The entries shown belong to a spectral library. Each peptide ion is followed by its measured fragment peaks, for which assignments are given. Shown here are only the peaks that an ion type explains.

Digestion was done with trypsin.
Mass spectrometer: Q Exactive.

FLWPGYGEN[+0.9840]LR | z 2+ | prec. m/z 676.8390
peak_mz 159.091, i 724, ion imm. W
peak_mz 175.118, i 102, ion y1
peak_mz 233.164, i 230, ion a2
peak_mz 261.158, i 137, ion b2
peak_mz 288.202, i 335, ion y2
peak_mz 447.237, i 19, ion b3
peak_mz 453.717, i 160, ion y8++
peak_mz 546.758, i 48, ion y9++
peak_mz 589.292, i 45, ion y5
peak_mz 619.232, i 35, ion int. PGYGEN[+0.9840]
peak_mz 752.353, i 57, ion y6
peak_mz 809.376, i 138, ion y7
peak_mz 906.428, i 999, ion y8
peak_mz 1092.510, i 74, ion y9
Assignment confidence: near certain